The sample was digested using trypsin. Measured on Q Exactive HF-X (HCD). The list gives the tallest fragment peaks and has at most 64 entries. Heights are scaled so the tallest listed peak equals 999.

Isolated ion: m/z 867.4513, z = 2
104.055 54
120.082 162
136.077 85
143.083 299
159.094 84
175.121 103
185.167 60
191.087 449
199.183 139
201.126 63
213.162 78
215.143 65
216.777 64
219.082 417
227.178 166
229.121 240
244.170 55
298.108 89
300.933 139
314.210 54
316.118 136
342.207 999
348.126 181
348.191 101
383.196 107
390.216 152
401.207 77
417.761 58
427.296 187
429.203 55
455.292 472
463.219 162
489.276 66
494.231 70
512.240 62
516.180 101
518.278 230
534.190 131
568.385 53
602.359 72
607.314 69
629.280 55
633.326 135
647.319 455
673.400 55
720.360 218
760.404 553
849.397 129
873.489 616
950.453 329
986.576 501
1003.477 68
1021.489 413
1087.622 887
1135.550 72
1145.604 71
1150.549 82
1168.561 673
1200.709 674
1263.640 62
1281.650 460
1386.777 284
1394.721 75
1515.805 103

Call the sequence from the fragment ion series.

The precursor, m/z 867.4513 with charge state 2+, has neutral mass 1732.888 Da.

The y-ion series, read from the C-terminus, with a start of 19.018 (water plus a proton):
y1 175.121: +156.103 = R
y3 390.216: +215.095 = a gap that could be N + T, or Q + S
y4 518.278: +128.062 = Q
y5 647.319: +129.041 = E
y6 760.404: +113.085 = L/I
y7 873.489: +113.085 = L/I
y8 986.576: +113.087 = L/I
y9 1087.622: +101.046 = T
y10 1200.709: +113.087 = L/I
y? 1386.777: +186.068 = a gap that could be W, or A + D, or E + G
MH+ - last y ion: 347.12 = an unresolved gap

Series: b; read from: N-terminus; start: a proton (1.007):
b2 219.082: +218.075 = a gap that could be A + M(+15.99), or M + S
b3 348.126: +129.044 = E
b? 534.190: +186.064 = a gap that could be W, or A + D, or E + G

Together the steps give <218.075>E<186.064>LTLLLEQ<215.095>R, with each open stretch written as its mass. L = Leu or Ile.

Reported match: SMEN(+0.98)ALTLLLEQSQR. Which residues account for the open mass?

- SM: calculated 218.073, observed 218.075
- N(+0.98)A: calculated 186.064, observed 186.064
- SQ: calculated 215.091, observed 215.095
The whole peptide comes to 1732.867 Da, against 1732.888 measured.

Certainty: firm, 98%
Peak labels: 104.06 = imm(M) | 175.12 = y1 | 191.09 = a2 | 199.18 = int LL-CO | 215.14 = int LT | 219.08 = b2 | 227.18 = int LL | 298.11 = int EN(+0.98)A-H2O | 316.12 = int EN(+0.98)A | 348.13 = b3 | 390.22 = y3 | 401.21 = int N(+0.98)ALT | 429.20 = int EN(+0.98)AL | 516.18 = b5-H2O | 518.28 = y4 | 534.19 = b5 | 647.32 = y5 | 760.40 = y6 | 873.49 = y7 | 986.58 = y8 | 1087.62 = y9 | 1200.71 = y10 | 1386.78 = y12